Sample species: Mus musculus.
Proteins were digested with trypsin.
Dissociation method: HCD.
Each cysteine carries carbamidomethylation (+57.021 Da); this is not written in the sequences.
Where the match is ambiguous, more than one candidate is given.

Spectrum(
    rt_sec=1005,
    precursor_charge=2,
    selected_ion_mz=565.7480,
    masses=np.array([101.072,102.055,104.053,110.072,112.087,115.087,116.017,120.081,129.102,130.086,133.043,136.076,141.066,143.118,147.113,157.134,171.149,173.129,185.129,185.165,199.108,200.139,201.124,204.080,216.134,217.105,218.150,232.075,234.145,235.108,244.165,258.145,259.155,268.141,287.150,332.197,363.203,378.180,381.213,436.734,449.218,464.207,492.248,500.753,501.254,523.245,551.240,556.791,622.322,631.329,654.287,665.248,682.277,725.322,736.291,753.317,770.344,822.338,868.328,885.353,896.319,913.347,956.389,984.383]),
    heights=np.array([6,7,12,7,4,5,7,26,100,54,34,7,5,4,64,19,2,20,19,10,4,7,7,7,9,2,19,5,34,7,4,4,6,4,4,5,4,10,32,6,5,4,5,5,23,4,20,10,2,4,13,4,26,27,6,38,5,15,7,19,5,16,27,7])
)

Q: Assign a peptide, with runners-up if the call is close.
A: {"RFCSMACAK": "99%"}

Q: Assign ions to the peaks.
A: 129.102 y1-H2O; 147.113 y1; 130.086 y1-NH3; 753.317 b6; 133.043 imm. C(cam); 956.389 a8; 725.322 a6; 120.081 imm. F; 682.277 b5; 551.240 b4; 218.150 y2; 885.353 a7; 913.347 b7; 654.287 a5; 104.053 imm. M; 378.180 y3; 201.124 y2-NH3; 200.139 y2-H2O; 984.383 b8; 736.291 b6-NH3; 449.218 y4; 896.319 b7-NH3; 112.087 imm. R-NH3; 287.150 b2-NH3; 523.245 a4; 665.248 b5-NH3; 464.207 b3

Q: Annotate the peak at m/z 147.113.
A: The peak at m/z 147.113 belongs to y1, i.e. the last residue (K), charge 1+.